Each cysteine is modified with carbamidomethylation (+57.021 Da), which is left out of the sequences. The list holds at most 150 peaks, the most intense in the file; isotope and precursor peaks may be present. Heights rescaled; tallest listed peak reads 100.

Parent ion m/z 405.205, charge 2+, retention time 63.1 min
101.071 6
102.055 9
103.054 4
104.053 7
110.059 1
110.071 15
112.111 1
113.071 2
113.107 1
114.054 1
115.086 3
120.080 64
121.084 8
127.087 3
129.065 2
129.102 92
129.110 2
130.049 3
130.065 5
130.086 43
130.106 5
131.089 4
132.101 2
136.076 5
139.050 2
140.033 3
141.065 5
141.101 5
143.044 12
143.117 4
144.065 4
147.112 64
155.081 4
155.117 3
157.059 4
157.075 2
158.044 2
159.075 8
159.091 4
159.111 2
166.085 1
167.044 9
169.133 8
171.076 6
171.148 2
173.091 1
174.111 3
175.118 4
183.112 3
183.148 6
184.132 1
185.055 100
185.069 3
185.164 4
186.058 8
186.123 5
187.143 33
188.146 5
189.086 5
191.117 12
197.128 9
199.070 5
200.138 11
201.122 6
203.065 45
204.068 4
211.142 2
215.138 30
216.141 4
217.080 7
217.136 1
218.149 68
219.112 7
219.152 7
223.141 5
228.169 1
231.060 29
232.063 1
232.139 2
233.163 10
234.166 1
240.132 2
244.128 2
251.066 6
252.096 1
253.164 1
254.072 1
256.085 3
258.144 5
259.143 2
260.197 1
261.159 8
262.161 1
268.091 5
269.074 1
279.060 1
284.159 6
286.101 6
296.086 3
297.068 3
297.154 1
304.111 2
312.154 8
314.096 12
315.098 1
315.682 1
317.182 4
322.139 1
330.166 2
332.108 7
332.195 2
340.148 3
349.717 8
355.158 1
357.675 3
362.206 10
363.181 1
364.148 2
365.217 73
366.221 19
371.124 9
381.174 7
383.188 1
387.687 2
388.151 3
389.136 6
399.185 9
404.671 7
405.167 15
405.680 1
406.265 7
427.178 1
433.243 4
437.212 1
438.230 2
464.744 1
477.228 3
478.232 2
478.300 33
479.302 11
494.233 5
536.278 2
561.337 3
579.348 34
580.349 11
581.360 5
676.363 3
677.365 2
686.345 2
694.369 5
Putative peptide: DDTLFAK (confidence 99%)
Modified residues: none
Molecular formula: C36H56N8O13
Backbone bonds with an ion: 6 of 6
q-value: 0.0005
Source protein: Large ribosomal subunit protein bL27 (rpmA, P05657)
Residues: 64-70
Precursor neutral mass: 808.395 Da
Specificity: one end was not made by the enzyme
Fragment matches:
120.080,immonium F
121.084,immonium F M+1
129.102,y1-H2O+
130.086,y1-NH3+
131.089,y1-NH3+ M+1
147.112,y1+
187.143,int. TL-CO
188.146,int. TL-CO M+1
189.086,int. DT-CO
191.117,int. FA-CO
197.128,int. TL-H2O
199.070,int. DT-H2O
200.138,y2-H2O+
201.122,y2-NH3+
203.065,a2+
204.068,a2+ M+1
215.138,int. TL
216.141,int. TL M+1
217.080,int. DT
218.149,y2+
219.112,int. FA
219.152,y2+ M+1
231.060,b2+
232.063,b2+ M+1
233.163,int. LF-CO
234.166,int. LF-CO M+1
261.159,int. LF
262.161,int. LF M+1
304.111,a3+
312.154,int. DTL-H2O
314.096,b3-H2O+
315.098,b3-H2O+ M+1
330.166,int. DTL
332.108,b3+
332.195,int. LFA
362.206,int. TLF
365.217,y3+
366.221,y3+ M+1
427.178,b4-H2O+
433.243,int. TLFA
477.228,int. DTLF
478.232,int. DTLF M+1
478.300,y4+
479.302,y4+ M+1
561.337,y5-H2O+
579.348,y5+
580.349,y5+ M+1
676.363,y6-H2O+
677.365,y6-H2O+ M+1
694.369,y6+

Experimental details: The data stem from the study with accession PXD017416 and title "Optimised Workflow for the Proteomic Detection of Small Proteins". Sample organism: Bacillus subtilis subsp. subtilis str. 168. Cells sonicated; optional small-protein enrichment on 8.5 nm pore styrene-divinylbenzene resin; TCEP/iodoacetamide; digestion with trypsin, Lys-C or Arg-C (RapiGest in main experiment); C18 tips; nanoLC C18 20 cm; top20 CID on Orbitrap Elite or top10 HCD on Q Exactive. Enzymatic digestion was performed using trypsin. Fragmentation = HCD.